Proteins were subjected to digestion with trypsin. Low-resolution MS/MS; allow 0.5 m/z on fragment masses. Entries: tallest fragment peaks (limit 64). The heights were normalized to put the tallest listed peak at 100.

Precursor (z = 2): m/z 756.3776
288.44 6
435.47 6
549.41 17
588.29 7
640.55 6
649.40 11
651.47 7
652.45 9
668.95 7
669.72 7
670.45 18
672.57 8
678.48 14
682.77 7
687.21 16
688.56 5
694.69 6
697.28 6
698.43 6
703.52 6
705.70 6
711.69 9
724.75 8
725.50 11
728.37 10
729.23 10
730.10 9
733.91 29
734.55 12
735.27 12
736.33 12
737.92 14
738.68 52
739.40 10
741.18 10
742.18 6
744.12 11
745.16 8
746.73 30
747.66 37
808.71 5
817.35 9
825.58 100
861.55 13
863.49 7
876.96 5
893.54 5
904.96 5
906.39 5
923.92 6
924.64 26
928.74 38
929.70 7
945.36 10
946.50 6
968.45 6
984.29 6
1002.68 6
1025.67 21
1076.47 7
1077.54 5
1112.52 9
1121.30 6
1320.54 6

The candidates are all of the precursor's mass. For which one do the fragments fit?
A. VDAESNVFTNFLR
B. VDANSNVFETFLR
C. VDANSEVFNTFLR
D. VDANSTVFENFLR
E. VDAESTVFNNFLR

The answer is D, VDANSTVFENFLR. Matching b and y ions: 5 for A, 6 for B, 6 for C, 12 for D and 5 for E.

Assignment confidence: 0.99
What each peak is:
m/z 288.44: y2
m/z 435.47: y3
m/z 549.41: y4
m/z 588.29: b6
m/z 649.40: y11++
m/z 670.45: b7-NH3
m/z 678.48: y5
m/z 747.66: precursor-H2O++
m/z 825.58: y6
m/z 924.64: y7
m/z 1025.67: y8